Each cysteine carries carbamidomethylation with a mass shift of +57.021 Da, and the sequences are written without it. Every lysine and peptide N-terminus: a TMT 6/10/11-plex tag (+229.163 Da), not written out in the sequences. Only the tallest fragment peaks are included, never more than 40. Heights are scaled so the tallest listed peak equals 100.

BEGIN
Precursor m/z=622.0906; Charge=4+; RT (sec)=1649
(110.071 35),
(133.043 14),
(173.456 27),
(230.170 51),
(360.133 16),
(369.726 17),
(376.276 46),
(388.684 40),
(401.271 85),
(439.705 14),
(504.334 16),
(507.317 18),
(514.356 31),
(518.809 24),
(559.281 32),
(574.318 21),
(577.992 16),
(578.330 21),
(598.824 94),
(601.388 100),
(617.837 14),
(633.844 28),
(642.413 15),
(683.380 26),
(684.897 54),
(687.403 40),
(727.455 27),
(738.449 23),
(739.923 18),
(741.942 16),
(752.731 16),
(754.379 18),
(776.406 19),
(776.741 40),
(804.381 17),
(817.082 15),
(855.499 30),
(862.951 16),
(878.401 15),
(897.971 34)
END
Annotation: 684.897 = b8^2+ | 230.170 = tag ion | 376.276 = y1 | 110.071 = Imm-H | 559.281 = y7^2+ | 578.330 = b11^3+ 13C | 754.379 = y4 | 507.317 = y2 | 577.992 = b11^3+ | 617.837 = precursor-NH3^4+ | 133.043 = Imm-C(cam)
Call: HTKEIVSDLIDSCMK + a sodium ion in place of a proton (+21.982 Da) (site open)
Confidence in the match: 0.40

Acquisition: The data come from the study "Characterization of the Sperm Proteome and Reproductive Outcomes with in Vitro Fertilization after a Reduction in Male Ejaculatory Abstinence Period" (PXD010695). Organism of origin: Homo sapiens. Sperm proteins digested with trypsin; label-free LC-MS/MS proteomics and analysis of lysine modifications (trimethyl, butyryl, propionyl, malonyl). Sample conditions: material: sperm from semen; clinical group: normal. Protease for the digest: trypsin. MS2 spectra: HCD, acquired on Orbitrap Fusion.